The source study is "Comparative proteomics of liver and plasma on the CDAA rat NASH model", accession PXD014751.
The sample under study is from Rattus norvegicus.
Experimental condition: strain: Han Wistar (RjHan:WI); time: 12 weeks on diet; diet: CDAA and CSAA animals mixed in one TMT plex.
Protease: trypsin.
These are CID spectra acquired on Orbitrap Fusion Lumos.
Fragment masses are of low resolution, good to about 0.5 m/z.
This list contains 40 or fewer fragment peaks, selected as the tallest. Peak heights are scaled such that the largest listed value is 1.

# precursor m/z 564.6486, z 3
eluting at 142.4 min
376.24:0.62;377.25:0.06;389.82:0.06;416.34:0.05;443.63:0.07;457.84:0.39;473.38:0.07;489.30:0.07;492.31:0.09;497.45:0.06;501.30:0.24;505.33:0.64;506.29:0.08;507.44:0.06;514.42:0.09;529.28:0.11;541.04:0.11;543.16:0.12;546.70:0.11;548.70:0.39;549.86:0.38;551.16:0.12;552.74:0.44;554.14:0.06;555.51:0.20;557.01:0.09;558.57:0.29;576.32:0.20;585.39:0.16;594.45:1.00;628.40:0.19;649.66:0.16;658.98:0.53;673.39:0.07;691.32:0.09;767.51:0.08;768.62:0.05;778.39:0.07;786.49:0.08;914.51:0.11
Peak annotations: {"376.24": "y1", "505.33": "y2", "576.32": "y3", "691.32": "y4", "778.39": "y5", "389.82": "y5++", "529.28": "b2", "628.40": "b3", "786.49": "b5", "914.51": "b7", "457.84": "b7++", "594.45": "b10++", "658.98": "b11++", "673.39": "y4-H2O", "416.34": "y6-H2O++", "492.31": "b8-H2O++", "585.39": "b10-H2O++", "501.30": "a2 or b8++", "377.25": "y1 iso1", "506.29": "y2 iso1"}
Top candidate: (tmt)-LWVGTGASDAEK(tmt) 0.99
Elemental formula: C70[13C]8H124N16[15N]2O23
Monoisotopic mass: 1690.9296 Da
Precursor mass error: -3.3 ppm
Protein match: Gelsolin (Gsn, Q68FP1)
Neutral mass: 1690.924 Da
Cleavage: one end was not made by the enzyme
Order taken from the database: L1-W2, G4-T5, G6-A7